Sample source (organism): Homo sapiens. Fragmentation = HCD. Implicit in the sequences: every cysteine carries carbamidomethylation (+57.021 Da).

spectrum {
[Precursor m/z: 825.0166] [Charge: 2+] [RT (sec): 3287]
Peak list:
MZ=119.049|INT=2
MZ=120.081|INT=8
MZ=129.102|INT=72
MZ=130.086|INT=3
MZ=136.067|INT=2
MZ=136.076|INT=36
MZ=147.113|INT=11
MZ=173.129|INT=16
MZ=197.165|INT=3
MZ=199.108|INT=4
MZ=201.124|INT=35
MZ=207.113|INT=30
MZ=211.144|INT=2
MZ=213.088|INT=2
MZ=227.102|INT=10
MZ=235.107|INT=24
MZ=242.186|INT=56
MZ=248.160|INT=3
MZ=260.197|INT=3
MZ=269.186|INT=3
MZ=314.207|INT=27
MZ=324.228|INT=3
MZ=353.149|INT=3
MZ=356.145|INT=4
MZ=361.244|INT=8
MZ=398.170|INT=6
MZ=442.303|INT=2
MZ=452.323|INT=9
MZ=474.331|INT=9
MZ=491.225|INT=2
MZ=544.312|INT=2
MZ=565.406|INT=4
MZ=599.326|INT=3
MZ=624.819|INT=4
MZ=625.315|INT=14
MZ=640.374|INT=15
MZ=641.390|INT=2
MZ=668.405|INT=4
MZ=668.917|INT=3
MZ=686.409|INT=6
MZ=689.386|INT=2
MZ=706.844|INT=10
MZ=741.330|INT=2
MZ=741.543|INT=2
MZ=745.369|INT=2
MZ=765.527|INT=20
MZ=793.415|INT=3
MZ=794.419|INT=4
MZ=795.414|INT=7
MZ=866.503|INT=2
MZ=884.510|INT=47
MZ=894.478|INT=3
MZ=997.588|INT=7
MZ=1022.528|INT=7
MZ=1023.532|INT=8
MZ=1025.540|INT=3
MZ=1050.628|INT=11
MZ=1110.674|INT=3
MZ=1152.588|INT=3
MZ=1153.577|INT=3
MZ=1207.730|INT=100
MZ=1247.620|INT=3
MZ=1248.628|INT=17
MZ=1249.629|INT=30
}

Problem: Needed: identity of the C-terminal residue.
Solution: Lysine, K.

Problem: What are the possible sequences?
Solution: SILKPLLPTPDLTLK
Assignment confidence: 99%
Runners-up: nothing close

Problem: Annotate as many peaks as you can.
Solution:
y1 147.113
y2 260.197
y3 361.244
y4 474.331
y6 686.409
y8 884.510
y9 997.588
y10 1110.674
y11 1207.730
b2 201.124
b3 314.207
b4 442.303
b7 765.527
y1-H2O 129.102
y1-NH3 130.086
y2-H2O 242.186
y8-H2O 866.503
a2 173.129
internal PT 199.108
internal PL 211.144
internal PD 213.088
internal PLL 324.228
internal ILKP 452.323
internal PTPDLT 625.315

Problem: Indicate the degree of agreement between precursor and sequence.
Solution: The mass error is +0.7 ppm, as the calculated m/z is 825.0160.